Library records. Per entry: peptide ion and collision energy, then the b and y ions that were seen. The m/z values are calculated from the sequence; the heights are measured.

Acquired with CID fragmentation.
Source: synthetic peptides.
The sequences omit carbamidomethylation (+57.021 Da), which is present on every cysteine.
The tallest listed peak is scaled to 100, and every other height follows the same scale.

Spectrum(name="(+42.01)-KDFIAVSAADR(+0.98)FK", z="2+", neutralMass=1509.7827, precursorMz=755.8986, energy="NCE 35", x=[286.140, 294.181, 354.687, 433.208, 437.737, 447.738, 451.266, 473.256, 483.256, 530.769, 539.798, 546.292, 566.293, 609.312, 617.329, 637.330, 670.846, 682.846, 708.367, 716.398, 795.400, 803.430, 874.467, 894.468, 945.504, 965.505, 1060.531, 1078.589, 1217.616, 1225.658, 1340.684, 1364.684], y=[11.0, 21.0, 2.0, 17.0, 2.0, 5.0, 21.0, 3.0, 2.0, 2.0, 2.0, 42.0, 18.0, 3.0, 26.0, 24.0, 9.0, 4.0, 35.0, 75.0, 97.0, 17.0, 12.0, 52.0, 14.0, 100.0, 32.0, 31.0, 5.0, 12.0, 12.0, 6.0], annotation=["b2", "y2", "y6^2", "b3", "b8^2", "y8^2", "y3", "b9^2", "y9^2", "b10^2", "y10^2", "b4", "y4", "b11^2", "b5", "y5", "y12^2", "b12^2", "y6", "b6", "y7", "b7", "b8", "y8", "b9", "y9", "b10", "y10", "b11", "y11", "y12", "b12"])

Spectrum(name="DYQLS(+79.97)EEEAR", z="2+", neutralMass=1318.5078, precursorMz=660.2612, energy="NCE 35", x=[246.156, 279.098, 317.146, 375.199, 400.645, 407.156, 457.187, 504.241, 520.240, 521.216, 602.748, 633.284, 687.239, 800.282, 816.281, 913.366, 945.324, 1041.425, 1074.366, 1145.403, 1204.488], y=[25.0, 17.0, 4.0, 28.0, 24.0, 47.0, 3.0, 28.0, 42.0, 84.0, 70.0, 19.0, 2.0, 100.0, 16.0, 79.0, 10.0, 2.0, 6.0, 4.0, 1.0], annotation=["y2", "b2", "y5^2", "y3", "y6^2", "b3", "y7^2", "y4", "b4", "y8^2", "y9^2", "y5", "b5", "y6", "b6", "y7", "b7", "y8", "b8", "b9", "y9"])

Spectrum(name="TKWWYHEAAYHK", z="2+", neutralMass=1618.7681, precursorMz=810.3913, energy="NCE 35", x=[284.172, 416.229, 447.235, 509.741, 518.272, 589.309, 602.309, 695.820, 718.352, 737.339, 759.867, 765.372, 855.411, 902.431, 1018.474, 1031.473, 1102.510, 1173.548, 1204.553, 1336.611, 1390.633, 1473.670], y=[6.0, 16.0, 8.0, 1.0, 7.0, 14.0, 15.0, 100.0, 15.0, 68.0, 4.0, 18.0, 33.0, 13.0, 39.0, 13.0, 12.0, 13.0, 38.0, 22.0, 22.0, 5.0], annotation=["y2", "b3", "y3", "y8^2", "y4", "y5", "b4", "y10^2", "y6", "b11^2", "y11^2", "b5", "y7", "b6", "y8", "b7", "b8", "b9", "y9", "b10", "y10", "b11"])

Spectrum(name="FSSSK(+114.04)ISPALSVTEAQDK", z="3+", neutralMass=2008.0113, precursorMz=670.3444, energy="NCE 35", x=[390.198, 426.217, 461.235, 495.759, 510.261, 566.803, 579.804, 590.278, 610.320, 623.320, 651.310, 679.862, 691.326, 710.378, 764.394, 774.899, 790.394, 810.417, 844.447, 851.426, 874.447, 877.426, 887.963, 931.960, 948.479, 990.510, 1019.516, 1132.600, 1158.600], y=[3.0, 2.0, 7.0, 1.0, 1.0, 3.0, 10.0, 8.0, 17.0, 5.0, 8.0, 2.0, 31.0, 6.0, 8.0, 56.0, 7.0, 100.0, 1.0, 7.0, 4.0, 11.0, 3.0, 3.0, 2.0, 2.0, 2.0, 1.0, 1.0], annotation=["y3", "b7^2", "y4", "y9^2", "b9^2", "b10^2", "y11^2", "y5", "b11^2", "y12^2", "b5", "y13^2", "y6", "b13^2", "b6", "b14^2", "y7", "b15^2", "y15^2", "b7", "b16^2", "y8", "y16^2", "b17^2", "b8", "y9", "b9", "b10", "y11"])

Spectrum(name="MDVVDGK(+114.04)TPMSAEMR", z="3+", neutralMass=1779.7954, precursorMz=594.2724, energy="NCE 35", x=[175.119, 247.075, 253.623, 297.139, 306.159, 346.143, 362.659, 411.186, 430.203, 435.202, 445.212, 461.710, 480.726, 506.239, 529.253, 560.238, 582.779, 611.289, 617.260, 638.289, 668.803, 673.808, 718.337, 724.312, 738.329, 767.871, 821.364, 825.385, 859.398, 922.412, 960.445], y=[2.0, 24.0, 2.0, 1.0, 18.0, 37.0, 1.0, 78.0, 5.0, 9.0, 20.0, 27.0, 10.0, 19.0, 9.0, 23.0, 32.0, 43.0, 6.0, 4.0, 100.0, 5.0, 75.0, 15.0, 6.0, 51.0, 50.0, 58.0, 10.0, 12.0, 25.0], annotation=["y1", "b2", "y4^2", "y5^2", "y2", "b3", "y6^2", "y7^2", "b7^2", "y3", "b4", "y8^2", "b8^2", "y4", "b9^2", "b5", "y9^2", "y10^2", "b6", "b11^2", "y11^2", "b12^2", "y12^2", "y6", "b13^2", "y13^2", "y7", "y14^2", "b7", "y8", "b8"])